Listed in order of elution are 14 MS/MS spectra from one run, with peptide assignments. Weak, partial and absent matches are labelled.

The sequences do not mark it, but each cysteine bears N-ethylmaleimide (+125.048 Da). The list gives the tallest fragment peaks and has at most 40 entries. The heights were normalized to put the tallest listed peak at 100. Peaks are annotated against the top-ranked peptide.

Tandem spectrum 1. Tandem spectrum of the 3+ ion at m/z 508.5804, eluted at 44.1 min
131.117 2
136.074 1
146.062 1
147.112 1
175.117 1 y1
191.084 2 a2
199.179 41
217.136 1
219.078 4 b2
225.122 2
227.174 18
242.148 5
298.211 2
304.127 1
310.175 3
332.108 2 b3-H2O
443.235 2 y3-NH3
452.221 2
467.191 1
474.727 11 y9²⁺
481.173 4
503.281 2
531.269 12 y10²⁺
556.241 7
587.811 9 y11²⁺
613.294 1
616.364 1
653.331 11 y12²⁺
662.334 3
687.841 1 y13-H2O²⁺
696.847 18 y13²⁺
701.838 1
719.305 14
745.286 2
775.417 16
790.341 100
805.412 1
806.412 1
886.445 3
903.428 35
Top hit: MSMLLGSSAADRER 0.90
Molecular formula: C60H106N20O22S2; Error: -2.5 ppm; Neutral mass: 1522.719 Da; Residues the ladder does not order: G6-E13

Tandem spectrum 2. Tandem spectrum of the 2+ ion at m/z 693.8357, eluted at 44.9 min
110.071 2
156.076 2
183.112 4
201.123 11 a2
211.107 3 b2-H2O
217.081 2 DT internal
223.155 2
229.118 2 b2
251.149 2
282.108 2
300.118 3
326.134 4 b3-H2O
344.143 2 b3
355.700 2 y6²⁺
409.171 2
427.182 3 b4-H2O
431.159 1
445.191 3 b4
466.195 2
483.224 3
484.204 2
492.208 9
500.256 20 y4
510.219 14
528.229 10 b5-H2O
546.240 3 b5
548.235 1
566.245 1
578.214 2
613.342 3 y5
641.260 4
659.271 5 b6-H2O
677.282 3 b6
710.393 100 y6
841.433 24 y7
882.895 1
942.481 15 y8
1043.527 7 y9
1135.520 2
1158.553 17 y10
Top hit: EVDTTMPLPNNR 0.99
Molecular formula: C57H95N17O21S; Error: -2.9 ppm; Neutral mass: 1385.657 Da; Residues the ladder does not order: E1-V2, P9-R12

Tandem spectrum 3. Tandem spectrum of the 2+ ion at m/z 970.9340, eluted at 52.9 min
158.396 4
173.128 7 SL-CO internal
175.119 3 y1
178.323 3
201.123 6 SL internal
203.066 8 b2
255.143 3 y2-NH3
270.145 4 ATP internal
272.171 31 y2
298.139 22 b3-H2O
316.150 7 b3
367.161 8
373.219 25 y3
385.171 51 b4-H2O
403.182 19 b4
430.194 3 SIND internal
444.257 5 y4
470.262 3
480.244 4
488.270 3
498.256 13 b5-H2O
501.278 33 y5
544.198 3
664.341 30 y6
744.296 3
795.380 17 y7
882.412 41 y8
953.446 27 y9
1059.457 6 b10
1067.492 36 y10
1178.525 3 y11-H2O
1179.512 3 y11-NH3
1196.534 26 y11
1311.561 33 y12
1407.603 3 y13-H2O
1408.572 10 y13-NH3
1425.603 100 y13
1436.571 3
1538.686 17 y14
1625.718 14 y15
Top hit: DSLSINDENASMYGATPR 0.99
Molecular formula: C79H125N23O32S; Error: -2.4 ppm; Neutral mass: 1939.853 Da; Residues the ladder does not order: D1-S2

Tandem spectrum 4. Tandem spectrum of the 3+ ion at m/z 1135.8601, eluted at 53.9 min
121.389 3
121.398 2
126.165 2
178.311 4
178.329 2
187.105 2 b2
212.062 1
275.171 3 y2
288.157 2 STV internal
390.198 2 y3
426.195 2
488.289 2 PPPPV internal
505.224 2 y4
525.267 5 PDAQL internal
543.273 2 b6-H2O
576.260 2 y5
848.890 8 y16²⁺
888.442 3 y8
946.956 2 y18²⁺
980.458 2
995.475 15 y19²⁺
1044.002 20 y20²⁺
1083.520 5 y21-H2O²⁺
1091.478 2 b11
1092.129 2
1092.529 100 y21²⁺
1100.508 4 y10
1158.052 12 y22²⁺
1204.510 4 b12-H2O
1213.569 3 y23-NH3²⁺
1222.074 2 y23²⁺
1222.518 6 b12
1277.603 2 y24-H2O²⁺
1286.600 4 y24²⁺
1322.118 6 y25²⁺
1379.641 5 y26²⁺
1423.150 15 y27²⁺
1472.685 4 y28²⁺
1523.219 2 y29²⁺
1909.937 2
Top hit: SVSSTVSDAEQMPPPPVPSHSSTPDAQLADDQK 0.99
Molecular formula: C142H225N39O56S; Error: -2.7 ppm; Species: Rhodotorula toruloides; Neutral mass: 3404.558 Da; Residues the ladder does not order: S1-V2, P16-V17, P18-T23, P24-D25, A26-L28, Q32-K33

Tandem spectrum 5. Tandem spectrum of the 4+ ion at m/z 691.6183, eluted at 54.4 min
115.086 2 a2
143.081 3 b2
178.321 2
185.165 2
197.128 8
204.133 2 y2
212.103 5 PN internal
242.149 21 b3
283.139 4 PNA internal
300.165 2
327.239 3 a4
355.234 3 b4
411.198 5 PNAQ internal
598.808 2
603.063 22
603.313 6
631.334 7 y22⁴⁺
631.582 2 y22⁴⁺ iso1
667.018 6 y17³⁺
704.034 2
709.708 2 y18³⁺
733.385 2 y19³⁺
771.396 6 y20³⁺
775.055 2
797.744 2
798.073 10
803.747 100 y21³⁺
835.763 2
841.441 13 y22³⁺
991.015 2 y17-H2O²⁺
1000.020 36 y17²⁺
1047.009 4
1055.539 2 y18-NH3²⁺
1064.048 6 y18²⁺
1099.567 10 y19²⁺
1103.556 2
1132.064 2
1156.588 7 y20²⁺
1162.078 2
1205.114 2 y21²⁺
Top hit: AAVLPNAQPYTRPPPYDRPNVELGK 0.90
Molecular formula: C125H195N35O36; Error: -2.3 ppm; Neutral mass: 2762.444 Da; Residues the ladder does not order: P9-L23, G24-K25

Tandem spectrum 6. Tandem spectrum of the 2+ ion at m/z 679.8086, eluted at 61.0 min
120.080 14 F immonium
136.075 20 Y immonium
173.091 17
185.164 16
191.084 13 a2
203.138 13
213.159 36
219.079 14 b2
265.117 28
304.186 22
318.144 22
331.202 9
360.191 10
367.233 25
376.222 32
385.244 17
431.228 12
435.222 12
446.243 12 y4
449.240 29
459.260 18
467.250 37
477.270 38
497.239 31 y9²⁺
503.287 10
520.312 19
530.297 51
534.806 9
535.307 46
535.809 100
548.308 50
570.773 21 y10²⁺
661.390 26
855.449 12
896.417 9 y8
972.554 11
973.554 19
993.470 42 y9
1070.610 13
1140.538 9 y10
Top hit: SMFPDYATPAMK 0.90
Molecular formula: C61H91N13O18S2; Error: -1.5 ppm; Species: Rhodotorula toruloides; Neutral mass: 1357.603 Da; Residues the ladder does not order: S1-M2, D5-T8, P9-K12

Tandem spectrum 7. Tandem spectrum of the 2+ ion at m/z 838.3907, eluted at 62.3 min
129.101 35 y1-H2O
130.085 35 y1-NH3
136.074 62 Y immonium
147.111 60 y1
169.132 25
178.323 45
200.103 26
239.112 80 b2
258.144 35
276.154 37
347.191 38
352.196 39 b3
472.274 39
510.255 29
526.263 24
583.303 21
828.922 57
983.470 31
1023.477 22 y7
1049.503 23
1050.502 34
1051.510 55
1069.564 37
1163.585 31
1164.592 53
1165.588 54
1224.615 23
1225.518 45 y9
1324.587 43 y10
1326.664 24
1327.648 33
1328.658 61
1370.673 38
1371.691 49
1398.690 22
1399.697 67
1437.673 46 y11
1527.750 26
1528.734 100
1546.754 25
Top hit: THLVSDGEICYWK 0.90
Molecular formula: C76H110N18O23S; Error: -2.6 ppm; Species: Rhodotorula toruloides; Neutral mass: 1674.767 Da; Residues the ladder does not order: T1-H2, S5-D6, G7-W12

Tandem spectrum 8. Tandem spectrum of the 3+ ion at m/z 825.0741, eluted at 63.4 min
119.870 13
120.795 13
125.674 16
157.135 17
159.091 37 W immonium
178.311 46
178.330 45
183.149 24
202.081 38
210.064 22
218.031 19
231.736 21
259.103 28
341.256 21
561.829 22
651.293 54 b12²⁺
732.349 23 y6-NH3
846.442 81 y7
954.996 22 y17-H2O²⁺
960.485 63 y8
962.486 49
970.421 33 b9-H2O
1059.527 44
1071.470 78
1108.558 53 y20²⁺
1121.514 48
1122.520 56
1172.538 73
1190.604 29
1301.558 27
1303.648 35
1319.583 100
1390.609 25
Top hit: WASSDLRDGNQALVNPMTIEQK 0.60
Neutral mass: 2472.200 Da

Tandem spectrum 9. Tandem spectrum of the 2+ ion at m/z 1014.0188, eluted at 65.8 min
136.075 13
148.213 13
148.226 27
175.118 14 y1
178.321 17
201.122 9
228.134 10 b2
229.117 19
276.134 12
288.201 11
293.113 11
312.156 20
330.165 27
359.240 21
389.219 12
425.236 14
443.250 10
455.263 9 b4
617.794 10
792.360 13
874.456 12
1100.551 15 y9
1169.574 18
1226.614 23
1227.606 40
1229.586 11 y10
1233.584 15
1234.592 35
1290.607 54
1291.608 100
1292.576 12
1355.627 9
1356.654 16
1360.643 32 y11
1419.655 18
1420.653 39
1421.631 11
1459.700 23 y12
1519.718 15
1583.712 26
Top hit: LNVQLVMENQALQQENR 0.90
Molecular formula: C84H143N27O29S; Error: -1.7 ppm; Neutral mass: 2026.023 Da; Residues the ladder does not order: L1-N2, V3-Q4, N9-N16
Looks chimeric with: VETLYEGPM(ox)DDESAIAIR [z=2] - 229.117 -> b2 | 288.201 -> y2 | 330.165 -> b3 | 359.240 -> y3 | 443.250 -> b4 | 1233.584 -> y11 | 1290.607 -> y12

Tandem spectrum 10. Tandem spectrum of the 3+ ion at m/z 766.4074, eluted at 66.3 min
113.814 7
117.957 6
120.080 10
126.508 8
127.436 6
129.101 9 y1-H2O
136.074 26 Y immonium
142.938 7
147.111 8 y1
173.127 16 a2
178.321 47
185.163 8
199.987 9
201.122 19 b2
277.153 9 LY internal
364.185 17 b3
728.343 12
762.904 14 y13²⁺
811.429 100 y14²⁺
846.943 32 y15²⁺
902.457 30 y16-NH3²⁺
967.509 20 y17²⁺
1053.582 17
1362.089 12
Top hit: SLYLQAPPQLEEATRPNLEK 0.90
Molecular formula: C102H165N27O33; Error: -2.6 ppm; Neutral mass: 2296.200 Da; Residues the ladder does not order: S1-L2, L4-Q5, P8-E19

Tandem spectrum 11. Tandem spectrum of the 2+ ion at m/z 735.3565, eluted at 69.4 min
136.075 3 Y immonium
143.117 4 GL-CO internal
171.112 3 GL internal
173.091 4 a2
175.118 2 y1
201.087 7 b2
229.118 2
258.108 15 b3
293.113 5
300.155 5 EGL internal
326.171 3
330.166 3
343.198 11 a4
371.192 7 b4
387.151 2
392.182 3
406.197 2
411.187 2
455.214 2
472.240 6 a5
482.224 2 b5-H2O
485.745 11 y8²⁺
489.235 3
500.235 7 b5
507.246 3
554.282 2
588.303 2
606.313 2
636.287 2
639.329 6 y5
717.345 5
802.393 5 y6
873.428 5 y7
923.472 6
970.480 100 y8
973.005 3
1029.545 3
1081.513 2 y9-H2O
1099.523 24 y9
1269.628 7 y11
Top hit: AEGLEPAYSFMVR 0.99
Molecular formula: C66H100N16O20S; Error: -2.5 ppm; Neutral mass: 1468.698 Da; Residues the ladder does not order: A1-E2, S9-V12

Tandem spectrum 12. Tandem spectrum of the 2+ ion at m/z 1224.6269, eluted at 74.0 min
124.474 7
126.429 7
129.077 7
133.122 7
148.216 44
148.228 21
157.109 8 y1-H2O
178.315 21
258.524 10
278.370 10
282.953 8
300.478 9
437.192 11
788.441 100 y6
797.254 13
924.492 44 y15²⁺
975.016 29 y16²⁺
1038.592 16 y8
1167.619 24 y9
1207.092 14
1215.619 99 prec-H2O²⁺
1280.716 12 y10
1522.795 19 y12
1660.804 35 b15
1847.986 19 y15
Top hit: EAGLETPEVNQIELHPFLQQR 0.90
Molecular formula: C108H170N30O35; Error: -2.1 ppm; Neutral mass: 2447.239 Da; Residues the ladder does not order: E1-E5, P7-V9, N10-Q11, L14-H15, P16-R21

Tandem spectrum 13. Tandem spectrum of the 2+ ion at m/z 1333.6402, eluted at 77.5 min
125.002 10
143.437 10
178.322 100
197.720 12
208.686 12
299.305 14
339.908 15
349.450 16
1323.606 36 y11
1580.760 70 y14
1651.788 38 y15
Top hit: AVLTGESEEVAGTVTTDEQNFLEAR 0.60
Neutral mass: 2665.266 Da

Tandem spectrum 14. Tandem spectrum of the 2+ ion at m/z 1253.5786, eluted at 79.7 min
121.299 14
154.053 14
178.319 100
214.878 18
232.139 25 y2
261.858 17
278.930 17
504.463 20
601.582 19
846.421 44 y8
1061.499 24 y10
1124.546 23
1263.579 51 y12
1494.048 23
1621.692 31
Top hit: INAEDIASAMQVSDTNPMTGIDGR 0.60
Neutral mass: 2505.143 Da

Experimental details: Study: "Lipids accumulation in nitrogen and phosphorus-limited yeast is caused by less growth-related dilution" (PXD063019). Species in the dataset: Yarrowia lipolytica and Rhodotorula toruloides. Experimental condition: strain: IFO0880; material: cells; method: label-free data-dependent acquisition, Orbitrap Fusion Lumos. Proteins were cut into peptides with trypsin. Fragmentation: HCD.